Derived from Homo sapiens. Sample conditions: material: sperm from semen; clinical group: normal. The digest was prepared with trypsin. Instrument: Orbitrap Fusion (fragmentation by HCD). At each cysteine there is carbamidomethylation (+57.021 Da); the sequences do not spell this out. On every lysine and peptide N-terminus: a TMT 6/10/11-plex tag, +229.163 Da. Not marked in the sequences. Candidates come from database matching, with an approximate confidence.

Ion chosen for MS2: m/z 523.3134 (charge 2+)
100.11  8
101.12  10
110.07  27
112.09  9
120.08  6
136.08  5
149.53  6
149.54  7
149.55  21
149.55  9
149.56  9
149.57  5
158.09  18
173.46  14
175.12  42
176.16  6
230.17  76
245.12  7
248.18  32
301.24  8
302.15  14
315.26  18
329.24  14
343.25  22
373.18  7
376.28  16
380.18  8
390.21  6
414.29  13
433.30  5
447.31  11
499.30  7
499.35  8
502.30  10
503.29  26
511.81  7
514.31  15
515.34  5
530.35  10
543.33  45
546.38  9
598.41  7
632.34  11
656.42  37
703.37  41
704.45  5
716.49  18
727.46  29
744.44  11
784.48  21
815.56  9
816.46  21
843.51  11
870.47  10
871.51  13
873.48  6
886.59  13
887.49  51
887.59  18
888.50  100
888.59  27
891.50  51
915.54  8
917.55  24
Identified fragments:
- 112.09: immonium R-NH3
- 158.09: y_1-NH3
- 175.12: y_1
- 230.17: tag ion
- 245.12: y_2-NH3
- 302.15: y_3-NH3
- 315.26: a_1
- 343.25: b_1
- 373.18: y_4-NH3
- 390.21: y_4
- 414.29: b_2
- 503.29: y_5
- 514.31: precursor-H2O++
- 515.34: a_3
- 543.33: b_3
- 632.34: y_6
- 656.42: b_4
- 703.37: y_7
- 727.46: b_5
- 784.48: b_6
- 843.51: a_7
- 871.51: b_7
Leading candidate: LAELAGSR
How sure: 99%
Also possible: none
Monoisotopic mass: 1044.6130 Da
Mass error: -0.8 ppm
Intensity explained: 43%
Bonds covered: 7 of 7
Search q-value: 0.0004
From protein: Mucosa-associated lymphoid tissue lymphoma translocation protein 1 (MALT1, Q9UDY8)
Order not shown by the fragments: none